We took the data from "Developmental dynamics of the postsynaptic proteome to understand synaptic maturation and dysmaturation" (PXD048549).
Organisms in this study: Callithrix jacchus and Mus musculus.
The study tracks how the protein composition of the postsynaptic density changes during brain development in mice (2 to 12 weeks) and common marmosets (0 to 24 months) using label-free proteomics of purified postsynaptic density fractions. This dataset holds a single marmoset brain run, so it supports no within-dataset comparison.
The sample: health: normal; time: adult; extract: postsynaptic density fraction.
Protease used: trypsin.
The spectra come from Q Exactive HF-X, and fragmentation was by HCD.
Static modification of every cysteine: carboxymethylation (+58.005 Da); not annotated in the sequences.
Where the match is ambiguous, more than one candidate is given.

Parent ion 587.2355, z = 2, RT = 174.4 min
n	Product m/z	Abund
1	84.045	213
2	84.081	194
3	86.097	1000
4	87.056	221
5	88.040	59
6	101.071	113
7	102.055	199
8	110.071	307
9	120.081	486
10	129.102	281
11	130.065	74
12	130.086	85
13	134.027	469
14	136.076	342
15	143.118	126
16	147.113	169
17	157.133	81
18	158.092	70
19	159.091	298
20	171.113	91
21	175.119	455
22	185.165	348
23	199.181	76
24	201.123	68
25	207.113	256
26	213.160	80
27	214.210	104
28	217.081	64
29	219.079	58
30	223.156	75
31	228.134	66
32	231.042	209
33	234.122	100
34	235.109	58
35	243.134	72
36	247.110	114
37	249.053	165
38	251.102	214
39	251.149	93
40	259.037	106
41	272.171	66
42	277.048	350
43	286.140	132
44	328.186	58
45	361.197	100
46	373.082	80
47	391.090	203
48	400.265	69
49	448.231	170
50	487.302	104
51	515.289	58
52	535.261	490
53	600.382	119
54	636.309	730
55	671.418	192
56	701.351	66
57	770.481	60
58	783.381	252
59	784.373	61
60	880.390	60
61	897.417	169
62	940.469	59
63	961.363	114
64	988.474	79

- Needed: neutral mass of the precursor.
  Applying (m/z − 1.00728) × 2 yields 1172.456 Da.

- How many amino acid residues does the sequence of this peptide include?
  Number of residues: 9.

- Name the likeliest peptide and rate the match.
  1) CDNFTSSWR (confidence 0.99)

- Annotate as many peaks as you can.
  {"175.12": "y1", "361.20": "y2", "448.23": "y3", "535.26": "y4", "636.31": "y5", "783.38": "y6", "897.42": "y7", "277.05": "b2", "391.09": "b3", "158.09": "y1-NH3", "880.39": "y7-NH3", "259.04": "b2-H2O", "373.08": "b3-H2O", "134.03": "a1", "249.05": "a2", "87.06": "Imm-N", "88.04": "Imm-D", "120.08": "Imm-F", "159.09": "Imm-W"}

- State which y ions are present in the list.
  y1, y2, y3, y4, y5, y6 and y7.

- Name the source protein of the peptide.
  Plectin (PLEC, A0A5F4WBT7, Callithrix jacchus), residues 188 to 196.